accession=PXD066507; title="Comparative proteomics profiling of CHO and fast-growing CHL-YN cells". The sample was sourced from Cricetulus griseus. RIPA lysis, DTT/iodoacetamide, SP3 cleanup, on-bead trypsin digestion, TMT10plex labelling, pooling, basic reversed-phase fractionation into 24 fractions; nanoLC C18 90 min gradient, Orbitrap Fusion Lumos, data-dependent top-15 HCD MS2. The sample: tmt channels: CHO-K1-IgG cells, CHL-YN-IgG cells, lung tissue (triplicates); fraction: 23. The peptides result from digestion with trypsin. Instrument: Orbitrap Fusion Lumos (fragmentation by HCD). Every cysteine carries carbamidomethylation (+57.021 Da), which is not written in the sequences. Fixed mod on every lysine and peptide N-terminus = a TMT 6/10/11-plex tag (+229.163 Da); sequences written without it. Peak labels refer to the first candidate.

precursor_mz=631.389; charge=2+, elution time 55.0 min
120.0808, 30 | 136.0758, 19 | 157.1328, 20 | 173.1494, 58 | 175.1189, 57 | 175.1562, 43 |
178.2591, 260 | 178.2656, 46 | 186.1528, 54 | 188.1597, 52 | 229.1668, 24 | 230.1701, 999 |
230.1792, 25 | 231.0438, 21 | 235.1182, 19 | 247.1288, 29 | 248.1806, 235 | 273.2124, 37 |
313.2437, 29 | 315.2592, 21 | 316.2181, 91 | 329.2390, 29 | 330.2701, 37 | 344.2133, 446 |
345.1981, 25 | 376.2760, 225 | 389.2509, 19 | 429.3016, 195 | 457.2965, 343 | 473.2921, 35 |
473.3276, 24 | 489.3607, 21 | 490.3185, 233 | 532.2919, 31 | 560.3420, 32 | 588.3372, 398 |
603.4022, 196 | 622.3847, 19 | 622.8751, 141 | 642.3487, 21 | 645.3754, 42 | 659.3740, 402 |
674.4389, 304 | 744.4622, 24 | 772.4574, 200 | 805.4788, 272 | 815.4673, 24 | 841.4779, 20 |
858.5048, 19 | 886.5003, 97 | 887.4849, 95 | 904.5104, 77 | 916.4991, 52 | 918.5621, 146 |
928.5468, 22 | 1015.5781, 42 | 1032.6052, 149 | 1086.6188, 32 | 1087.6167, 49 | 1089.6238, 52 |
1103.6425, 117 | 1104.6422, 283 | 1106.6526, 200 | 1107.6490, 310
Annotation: 376.2760 [y1 +K], 490.3185 [y2 +N], 603.4022 [y3 +L], 674.4389 [y4 +A], 805.4788 [y5 +M], 918.5621 [y6 +L], 344.2133 [b1 +N], 457.2965 [b2 +L], 588.3372 [b3 +M], 659.3740 [b4 +A], 772.4574 [b5 +L], 886.5003 [b6 +N], 473.2921 [y2-NH3], 642.3487 [b4-NH3], 316.2181 [a1], 429.3016 [a2], 560.3420 [a3], 744.4622 [a5], 858.5048 [a6], 622.3847 [parent-H2O 2+], 622.8751 [parent-NH3 2+], 230.1701 [cleaved tag]
Sequences that fit:
  NLMALNK - confident, 99%
Mods: only the fixed ones
Molecular formula: C50[13C]8H102N12[15N]2O14S
Monoisotopic mass: 1260.7630 Da
Explained intensity: 63%
Cleavages seen: 6 of 6
Source protein: Palmitoyl-protein thioesterase 1 (Ppt1, G3HN89)
Observed mass: 1260.763 Da
Residues the ladder does not order: none